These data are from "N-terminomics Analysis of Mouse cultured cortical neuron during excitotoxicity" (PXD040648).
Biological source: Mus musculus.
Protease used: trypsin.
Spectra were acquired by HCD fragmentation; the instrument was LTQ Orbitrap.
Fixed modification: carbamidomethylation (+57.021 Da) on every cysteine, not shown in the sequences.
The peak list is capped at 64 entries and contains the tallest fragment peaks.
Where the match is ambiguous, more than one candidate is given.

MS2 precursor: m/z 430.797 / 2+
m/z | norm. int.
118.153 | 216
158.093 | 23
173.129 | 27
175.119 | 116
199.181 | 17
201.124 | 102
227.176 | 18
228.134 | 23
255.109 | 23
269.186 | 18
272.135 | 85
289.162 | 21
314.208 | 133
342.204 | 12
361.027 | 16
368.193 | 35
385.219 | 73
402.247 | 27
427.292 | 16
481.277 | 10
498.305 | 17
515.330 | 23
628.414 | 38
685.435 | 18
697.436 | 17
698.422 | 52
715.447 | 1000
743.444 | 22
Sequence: [Dimethyl:2H(4)]-LSLILNR
Est. probability: 0.90
Lower-ranked matches: nothing close
Chemical formula: C39H69[2H]4N11O10 | Matched intensity: 93% | Cleavages seen: 6 of 6 | Measured neutral mass: 859.579 Da
Assigned peaks: 118.153: a1+, 158.093: y1-NH3+, 173.129: int. SL-CO, 175.119: y1+, 199.181: int. LI-CO, 201.124: int. SL, 227.176: int. LI, 228.134: int. LN, 272.135: y2-NH3+, 289.162: y2+, 314.208: int. SLI, 385.219: y3-NH3+, 402.247: y3+, 427.292: int. SLIL, 498.305: y4-NH3+, 515.330: y4+, 628.414: y5+, 697.436: y6-H2O+, 698.422: y6-NH3+, 715.447: y6+